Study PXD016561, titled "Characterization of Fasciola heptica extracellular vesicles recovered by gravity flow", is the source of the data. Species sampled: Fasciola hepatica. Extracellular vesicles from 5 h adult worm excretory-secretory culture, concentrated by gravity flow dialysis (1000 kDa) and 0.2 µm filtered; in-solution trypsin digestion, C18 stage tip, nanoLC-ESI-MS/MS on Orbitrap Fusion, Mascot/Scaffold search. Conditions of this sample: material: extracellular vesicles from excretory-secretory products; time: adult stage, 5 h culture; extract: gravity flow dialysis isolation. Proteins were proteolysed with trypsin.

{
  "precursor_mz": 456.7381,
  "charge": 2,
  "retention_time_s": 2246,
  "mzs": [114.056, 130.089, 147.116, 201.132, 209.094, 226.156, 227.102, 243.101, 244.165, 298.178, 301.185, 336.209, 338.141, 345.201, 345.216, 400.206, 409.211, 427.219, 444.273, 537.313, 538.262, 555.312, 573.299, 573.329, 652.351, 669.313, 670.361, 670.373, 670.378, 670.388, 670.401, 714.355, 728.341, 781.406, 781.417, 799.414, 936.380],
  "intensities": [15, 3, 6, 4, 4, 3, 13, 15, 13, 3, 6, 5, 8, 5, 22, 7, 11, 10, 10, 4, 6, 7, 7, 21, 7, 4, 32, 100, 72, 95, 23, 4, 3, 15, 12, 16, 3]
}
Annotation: 244.165 (y2 +PK), 345.216 (y3 +T), 444.273 (y4 +V), 573.329 (y5 +E), 670.378 (y6 +P), 799.414 (y7 +E), 400.206 (y7 2+), 114.056 (b1 +[+42.0106]-A), 243.101 (b2 +E), 669.313 (b6), 226.156 (y2-H2O), 555.312 (y5-H2O), 781.406 (y7-H2O), 298.178 (internal VTP), 427.219 (internal PEVT)
Likeliest peptide: [+42.0106]-AEPEVTPK - confident
PTMs: acetylation on the N-terminus
Formula: C40H65N9O15
Calculated mass: 911.4600 Da
Cleavages seen: 6 of 7
Protein match: Drug transporter (D915_007900, A0A2H1C1T4)
Position in protein: 2-9
Measured neutral mass: 911.462 Da
Order not fixed by the main ion series: P7-K8